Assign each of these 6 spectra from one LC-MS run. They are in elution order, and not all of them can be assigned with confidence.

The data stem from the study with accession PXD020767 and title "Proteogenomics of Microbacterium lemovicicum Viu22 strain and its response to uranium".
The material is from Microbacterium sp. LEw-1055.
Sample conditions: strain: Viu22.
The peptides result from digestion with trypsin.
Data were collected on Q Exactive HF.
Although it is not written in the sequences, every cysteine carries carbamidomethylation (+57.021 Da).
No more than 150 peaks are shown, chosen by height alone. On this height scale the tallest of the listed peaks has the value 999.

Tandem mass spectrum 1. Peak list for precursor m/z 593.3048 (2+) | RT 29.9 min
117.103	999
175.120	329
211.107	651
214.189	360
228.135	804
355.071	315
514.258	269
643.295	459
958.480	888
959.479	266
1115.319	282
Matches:
1. VQTTLEHAMR | 90%
Error: -1.8 ppm
Peak labels: 175.120 y(1) +R; 514.258 y(4) +HAM; 643.295 y(5) +E; 958.480 y(8) +TTL; 228.135 b(2) +VQ; 211.107 b(2)-NH3; 959.479 y(8) isotope

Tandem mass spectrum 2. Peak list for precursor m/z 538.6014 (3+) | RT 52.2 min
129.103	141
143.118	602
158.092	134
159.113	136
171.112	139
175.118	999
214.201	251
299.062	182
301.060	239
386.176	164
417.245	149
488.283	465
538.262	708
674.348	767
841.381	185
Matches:
1. GGDRPAAESVADAIER | 90%
Error: +1.2 ppm
Peak labels: 175.118 y(1) +R; 417.245 y(3) +IE; 488.283 y(4) +A; 674.348 y(6) +AD; 386.176 b(4); 841.381 b(9); 158.092 y(1)-NH3; 143.118 int(VA-CO); 171.112 int(VA)

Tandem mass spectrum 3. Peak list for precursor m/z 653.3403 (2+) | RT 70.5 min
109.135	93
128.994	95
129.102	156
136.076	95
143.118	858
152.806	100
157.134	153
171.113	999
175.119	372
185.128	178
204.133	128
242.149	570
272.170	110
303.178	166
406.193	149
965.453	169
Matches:
1. VAAVTDMLVSDGK | 90%
Error: +1.1 ppm
Peak labels: 204.133 y(2) +GK; 406.193 y(4) +SD; 965.453 y(9); 171.113 b(2) +VA; 242.149 b(3) +A; 129.102 y(1)-H2O; 143.118 a(2)

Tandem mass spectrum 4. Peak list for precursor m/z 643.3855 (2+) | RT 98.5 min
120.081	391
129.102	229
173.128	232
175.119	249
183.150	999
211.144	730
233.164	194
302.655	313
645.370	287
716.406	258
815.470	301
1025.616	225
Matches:
1. FLPLVATLNAAR | 90%
Error: +0.8 ppm
Peak labels: 175.119 y(1) +R; 645.370 y(6); 716.406 y(7) +A; 815.470 y(8) +V; 1025.616 y(10) +PL; 233.164 a(2); 183.150 int(LP-CO); 211.144 int(LP); 120.081 Imm-F

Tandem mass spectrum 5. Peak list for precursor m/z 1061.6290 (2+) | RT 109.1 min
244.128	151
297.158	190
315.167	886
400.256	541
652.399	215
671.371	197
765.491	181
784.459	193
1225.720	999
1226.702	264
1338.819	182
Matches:
1. ISNIKDLLPIVDKVIQEGK | 60%
Peak labels: 1225.720 y(11); 315.167 b(3) +ISN; 671.371 b(6) +IKD; 784.459 b(7) +L; 297.158 b(3)-H2O; 244.128 int(KD)

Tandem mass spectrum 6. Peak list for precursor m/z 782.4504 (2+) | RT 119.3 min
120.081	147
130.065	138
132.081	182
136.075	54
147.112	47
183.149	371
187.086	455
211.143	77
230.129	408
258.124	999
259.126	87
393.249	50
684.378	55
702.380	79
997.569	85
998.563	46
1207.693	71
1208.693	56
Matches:
1. AWVPIYNTLIFVK | 90%
Error: +0.1 ppm
Peak labels: 147.112 y(1) +K; 393.249 y(3) +FV; 997.569 y(8); 258.124 b(2) +AW; 230.129 a(2); 183.149 int(PI-CO); 211.143 int(PI); 702.380 int(PIYNTL); 120.081 Imm-F; 136.075 Imm-Y; 259.126 b(2) isotope; 998.563 y(8) isotope